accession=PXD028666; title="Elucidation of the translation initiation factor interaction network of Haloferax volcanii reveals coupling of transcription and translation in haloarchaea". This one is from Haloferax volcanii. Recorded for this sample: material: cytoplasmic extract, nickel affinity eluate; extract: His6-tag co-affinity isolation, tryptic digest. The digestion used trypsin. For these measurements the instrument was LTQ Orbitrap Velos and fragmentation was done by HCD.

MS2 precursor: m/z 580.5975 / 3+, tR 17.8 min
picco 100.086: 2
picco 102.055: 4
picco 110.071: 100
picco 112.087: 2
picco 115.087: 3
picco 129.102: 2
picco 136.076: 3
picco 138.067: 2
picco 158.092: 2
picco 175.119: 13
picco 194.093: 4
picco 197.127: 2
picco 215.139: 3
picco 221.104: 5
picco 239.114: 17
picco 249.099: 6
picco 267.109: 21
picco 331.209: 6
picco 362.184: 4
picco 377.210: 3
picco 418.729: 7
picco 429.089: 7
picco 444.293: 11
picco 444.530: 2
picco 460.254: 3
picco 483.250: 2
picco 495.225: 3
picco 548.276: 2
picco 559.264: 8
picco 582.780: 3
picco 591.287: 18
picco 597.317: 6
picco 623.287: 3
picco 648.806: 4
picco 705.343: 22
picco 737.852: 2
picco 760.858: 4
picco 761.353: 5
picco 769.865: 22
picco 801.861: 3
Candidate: HELDSEEM[+15.9949]RHEGVR - 99%
Modified residues: oxidation on M8 | Molecular formula: C69H110N24O27S | Explained intensity: 71% | Backbone bonds with an ion: 8 of 13 | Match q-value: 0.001 | Source protein: Uncharacterized protein (JK351_16145, A0A8T5C5B4)
Identified fragments:
y1 +R: 175.119
y3 +GV: 331.209
y4 +E: 460.254
y5 +H: 597.317
y6++ +R: 377.210
y10++: 623.287
y13++ +ELD: 801.861
b2 +HE: 267.109
b4 +LD: 495.225
y1-NH3: 158.092
y10-CH4SO++: 591.287
y13-CH4SO++: 769.865
b2-H2O: 249.099
b3-H2O: 362.184
a2: 239.114
precursor-CH4SO+++: 559.264
immonium E: 102.055
immonium H: 110.071
immonium R-NH3: 112.087